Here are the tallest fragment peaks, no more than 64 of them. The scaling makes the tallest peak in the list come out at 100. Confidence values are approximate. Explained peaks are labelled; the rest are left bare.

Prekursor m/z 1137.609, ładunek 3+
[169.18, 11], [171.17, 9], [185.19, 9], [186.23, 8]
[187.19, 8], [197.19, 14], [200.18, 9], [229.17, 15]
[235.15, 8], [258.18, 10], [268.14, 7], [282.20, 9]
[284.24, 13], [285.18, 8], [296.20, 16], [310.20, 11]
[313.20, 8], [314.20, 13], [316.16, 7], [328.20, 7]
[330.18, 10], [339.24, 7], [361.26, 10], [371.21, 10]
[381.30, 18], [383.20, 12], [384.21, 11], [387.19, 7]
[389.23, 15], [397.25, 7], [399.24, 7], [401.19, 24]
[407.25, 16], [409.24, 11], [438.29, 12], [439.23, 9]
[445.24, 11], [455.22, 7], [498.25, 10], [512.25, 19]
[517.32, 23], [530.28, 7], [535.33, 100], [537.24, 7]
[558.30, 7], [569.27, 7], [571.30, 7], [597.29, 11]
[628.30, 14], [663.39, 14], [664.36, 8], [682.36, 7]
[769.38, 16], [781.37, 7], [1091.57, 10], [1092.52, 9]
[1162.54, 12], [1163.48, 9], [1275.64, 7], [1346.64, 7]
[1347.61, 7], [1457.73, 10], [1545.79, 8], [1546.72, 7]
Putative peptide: unknown

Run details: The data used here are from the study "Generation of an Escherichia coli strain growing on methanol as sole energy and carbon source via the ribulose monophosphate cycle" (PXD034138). Sample: Escherichia coli. Experimental condition: material: cells. enzyme=trypsin. Mass spectrometer: Orbitrap Fusion Lumos. Fragment masses are of low resolution, good to about 0.5 m/z.